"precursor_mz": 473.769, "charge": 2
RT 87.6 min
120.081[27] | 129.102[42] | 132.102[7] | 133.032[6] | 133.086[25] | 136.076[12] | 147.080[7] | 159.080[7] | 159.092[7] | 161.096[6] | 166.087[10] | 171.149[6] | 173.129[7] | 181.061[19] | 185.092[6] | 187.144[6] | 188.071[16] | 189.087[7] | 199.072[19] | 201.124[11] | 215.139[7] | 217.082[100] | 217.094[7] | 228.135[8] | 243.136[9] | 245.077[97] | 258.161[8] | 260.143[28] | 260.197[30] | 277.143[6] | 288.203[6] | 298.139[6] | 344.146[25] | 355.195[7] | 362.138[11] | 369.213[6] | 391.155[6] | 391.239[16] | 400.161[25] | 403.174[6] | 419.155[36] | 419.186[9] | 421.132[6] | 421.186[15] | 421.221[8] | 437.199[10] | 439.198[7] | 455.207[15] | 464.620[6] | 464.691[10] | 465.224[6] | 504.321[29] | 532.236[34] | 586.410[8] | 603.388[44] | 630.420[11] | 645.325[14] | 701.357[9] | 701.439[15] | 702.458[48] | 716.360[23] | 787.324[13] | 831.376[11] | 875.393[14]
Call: DEVVLMKI (almost certain, 99%)
Modifications: none
Chemical formula: C42H75N9O13S
Monoisotopic mass: 945.5205 Da
Share of listed intensity explained: 37%
Cleavages seen: 6 of 7
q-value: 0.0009
Protein match: Golgi-specific brefeldin A-resistance guanine nucleotide exchange factor 1 (GBF1, Q92538)
Location: 129-136
Stretches of unproven order: D1-E2
Peak identities:
y1: 132.102
a2: 217.082
b2: 245.077
y2: 260.197
b3: 344.146
y3: 391.239
y4: 504.321
y5: 603.388
y6: 702.458

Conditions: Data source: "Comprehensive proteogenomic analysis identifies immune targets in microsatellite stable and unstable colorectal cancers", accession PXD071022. The material is from Homo sapiens. The sample: material: primary tumor tissue (large intestine); clinical group: colorectal adenocarcinoma; extract: HLA class I peptides (W6/32 immunoprecipitation). No enzymatic digestion preceded the measurement of these peptides. These spectra were measured on Orbitrap Ascend.